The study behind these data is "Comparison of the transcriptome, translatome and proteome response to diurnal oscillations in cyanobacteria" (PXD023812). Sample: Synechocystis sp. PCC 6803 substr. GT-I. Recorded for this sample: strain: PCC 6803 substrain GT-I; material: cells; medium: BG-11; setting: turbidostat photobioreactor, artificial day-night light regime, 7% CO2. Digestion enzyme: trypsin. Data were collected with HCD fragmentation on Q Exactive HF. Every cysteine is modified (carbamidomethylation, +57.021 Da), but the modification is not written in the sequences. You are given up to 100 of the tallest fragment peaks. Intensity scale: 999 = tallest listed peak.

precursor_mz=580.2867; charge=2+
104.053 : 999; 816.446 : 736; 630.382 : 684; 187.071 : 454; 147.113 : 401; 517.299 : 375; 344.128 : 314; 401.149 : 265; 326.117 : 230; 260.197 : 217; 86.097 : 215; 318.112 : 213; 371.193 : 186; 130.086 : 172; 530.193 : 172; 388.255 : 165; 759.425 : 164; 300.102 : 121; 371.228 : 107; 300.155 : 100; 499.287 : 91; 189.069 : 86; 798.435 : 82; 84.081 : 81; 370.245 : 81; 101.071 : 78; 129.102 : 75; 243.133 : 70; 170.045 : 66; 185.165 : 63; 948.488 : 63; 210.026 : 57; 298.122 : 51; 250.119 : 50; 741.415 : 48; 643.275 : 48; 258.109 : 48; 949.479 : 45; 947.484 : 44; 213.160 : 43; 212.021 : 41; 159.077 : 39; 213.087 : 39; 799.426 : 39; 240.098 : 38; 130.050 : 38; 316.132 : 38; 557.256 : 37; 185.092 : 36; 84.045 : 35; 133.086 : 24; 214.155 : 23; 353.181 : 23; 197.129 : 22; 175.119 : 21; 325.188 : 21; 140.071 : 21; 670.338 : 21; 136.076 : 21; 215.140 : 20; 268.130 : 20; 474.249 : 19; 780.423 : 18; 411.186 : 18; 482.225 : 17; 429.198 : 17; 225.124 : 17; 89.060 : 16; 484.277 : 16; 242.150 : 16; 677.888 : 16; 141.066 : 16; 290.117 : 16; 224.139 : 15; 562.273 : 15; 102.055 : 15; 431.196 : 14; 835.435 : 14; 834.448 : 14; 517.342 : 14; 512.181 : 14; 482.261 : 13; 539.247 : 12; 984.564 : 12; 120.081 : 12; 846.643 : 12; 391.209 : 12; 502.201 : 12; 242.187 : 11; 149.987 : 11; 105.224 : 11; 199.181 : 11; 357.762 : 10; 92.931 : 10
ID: (pyro)-QTMGELEQIK
Match probability: 99%
Formula: C49H82N12O18S
Error: -0.2 ppm
Bond coverage: 8 of 9
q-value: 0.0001
Protein: Slr0848 protein (slr0848, Q55436)
Species: Synechocystis sp.
Order taken from the database: Q1-T2
Ions assigned: 84.05: a1 | 84.08: imm(K-NH3) | 86.10: imm(L/I) | 101.07: imm(Q) | 102.06: imm(E) | 104.05: imm(M) | 129.10: y1-H2O | 130.09: y1-NH3 | 147.11: y1 | 159.08: int(GE-CO) | 185.09: a2 | 187.07: int(GE) | 189.07: int(MG) | 213.09: b2 | 214.16: int(QI-CO) | 215.14: int(EL-CO) | 225.12: int(EL-H2O) | 240.10: int(EQ-H2O) | 242.15: int(QI) | 242.19: y2-H2O | 243.13: int(EL) | 258.11: int(EQ) | 260.20: y2 | 290.12: int(TMG) | 300.10: int(MGE-H2O) | 300.16: int(GEL) | 316.13: a3 | 318.11: int(MGE) | 326.12: b3-H2O | 344.13: b3 | 353.18: int(LEQ-H2O) | 370.25: y3-H2O | 371.19: int(LEQ) | 371.23: y3-NH3 | 388.26: y3 | 401.15: b4 | 429.20: int(GELE) | 431.20: int(MGEL) | 474.25: y8^2 | 484.28: int(LEQI) | 499.29: y4-H2O | 512.18: b5-H2O | 517.30: y4 | 530.19: b5 | 630.38: y5 | 643.28: b6 | 741.42: y6-H2O | 759.43: y6 | 798.44: y7-H2O | 799.43: y7-NH3 | 816.45: y7 | 947.48: y8